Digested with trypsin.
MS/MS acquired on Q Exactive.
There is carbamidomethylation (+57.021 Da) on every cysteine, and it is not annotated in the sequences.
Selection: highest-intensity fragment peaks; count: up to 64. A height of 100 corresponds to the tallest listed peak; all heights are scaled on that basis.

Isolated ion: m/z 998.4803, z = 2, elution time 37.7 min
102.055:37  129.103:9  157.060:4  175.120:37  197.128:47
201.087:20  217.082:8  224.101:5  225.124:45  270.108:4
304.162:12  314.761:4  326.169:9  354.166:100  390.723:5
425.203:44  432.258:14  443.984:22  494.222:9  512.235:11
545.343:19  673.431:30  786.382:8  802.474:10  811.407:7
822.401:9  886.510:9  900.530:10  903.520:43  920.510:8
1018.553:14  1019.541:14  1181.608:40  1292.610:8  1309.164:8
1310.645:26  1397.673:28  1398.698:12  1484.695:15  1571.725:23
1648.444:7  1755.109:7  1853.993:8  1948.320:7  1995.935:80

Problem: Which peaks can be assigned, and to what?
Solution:
175.120	y1
304.162	y2
432.258	y3
545.343	y4
673.431	y5
802.474	y6
903.520	y7
1018.553	y8
1181.608	y9
1310.645	y10
1397.673	y11
1484.695	y12
1571.725	y13
786.382	y13^2+
225.124	b2
354.166	b3
425.203	b4
512.235	b5
886.510	y7-NH3
494.222	b5-H2O
197.128	a2
326.169	a3
201.087	internal EA
217.082	internal SE
102.055	Imm-E

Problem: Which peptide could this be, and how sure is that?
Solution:
- [Gln->pyro-Glu]-QIEASSSEYDTEKLKER (confidence 99%)

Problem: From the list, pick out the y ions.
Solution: y1, y2, y3, y4, y5, y6, y7, y8, y9, y10, y11, y12 and y13.